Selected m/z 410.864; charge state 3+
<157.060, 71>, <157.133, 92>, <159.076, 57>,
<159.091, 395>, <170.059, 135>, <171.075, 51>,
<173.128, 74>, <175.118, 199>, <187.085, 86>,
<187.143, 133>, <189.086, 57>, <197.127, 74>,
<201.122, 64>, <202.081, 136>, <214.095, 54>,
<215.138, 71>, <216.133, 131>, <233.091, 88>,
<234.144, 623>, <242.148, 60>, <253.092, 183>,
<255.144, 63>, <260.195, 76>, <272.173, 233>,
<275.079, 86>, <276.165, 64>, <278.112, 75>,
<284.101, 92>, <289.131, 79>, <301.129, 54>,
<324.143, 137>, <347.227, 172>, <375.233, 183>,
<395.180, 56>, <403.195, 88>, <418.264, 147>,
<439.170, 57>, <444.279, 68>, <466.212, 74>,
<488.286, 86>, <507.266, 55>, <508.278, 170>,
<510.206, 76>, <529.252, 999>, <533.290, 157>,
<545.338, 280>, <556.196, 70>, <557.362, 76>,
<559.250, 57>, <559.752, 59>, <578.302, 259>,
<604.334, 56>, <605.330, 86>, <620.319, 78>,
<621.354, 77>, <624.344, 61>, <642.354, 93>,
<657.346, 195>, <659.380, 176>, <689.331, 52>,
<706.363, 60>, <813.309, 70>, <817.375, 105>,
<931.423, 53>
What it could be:
1) IWNC(cam)KPC(cam)PR - probable
Modified residues: carbamidomethylation on C4 and carbamidomethylation on C7; Intensity explained: 30%; Cleavages seen: 7 of 8; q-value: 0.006
Peak annotations:
<157.060, 71> = ?, <157.133, 92> = ?, <159.076, 57> = ?,
<159.091, 395> = imm(W), <170.059, 135> = ?, <171.075, 51> = ?,
<173.128, 74> = ?, <175.118, 199> = y1, <187.085, 86> = ?,
<187.143, 133> = ?, <189.086, 57> = ?, <197.127, 74> = ?,
<201.122, 64> = ?, <202.081, 136> = ?, <214.095, 54> = ?,
<215.138, 71> = ?, <216.133, 131> = ?, <233.091, 88> = ?,
<234.144, 623> = ?, <242.148, 60> = ?, <253.092, 183> = ?,
<255.144, 63> = y2-NH3, <260.195, 76> = ?, <272.173, 233> = y2,
<275.079, 86> = ?, <276.165, 64> = ?, <278.112, 75> = ?,
<284.101, 92> = ?, <289.131, 79> = ?, <301.129, 54> = ?,
<324.143, 137> = ?, <347.227, 172> = ?, <375.233, 183> = ?,
<395.180, 56> = ?, <403.195, 88> = ?, <418.264, 147> = ?,
<439.170, 57> = ?, <444.279, 68> = ?, <466.212, 74> = y7++,
<488.286, 86> = ?, <507.266, 55> = ?, <508.278, 170> = ?,
<510.206, 76> = ?, <529.252, 999> = y4, <533.290, 157> = ?,
<545.338, 280> = ?, <556.196, 70> = ?, <557.362, 76> = ?,
<559.250, 57> = y8++, <559.752, 59> = y8++ isotope, <578.302, 259> = ?,
<604.334, 56> = ?, <605.330, 86> = ?, <620.319, 78> = ?,
<621.354, 77> = ?, <624.344, 61> = ?, <642.354, 93> = ?,
<657.346, 195> = y5, <659.380, 176> = ?, <689.331, 52> = ?,
<706.363, 60> = ?, <813.309, 70> = ?, <817.375, 105> = y6,
<931.423, 53> = y7

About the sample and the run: Protease used: trypsin. The instrument was Q Exactive.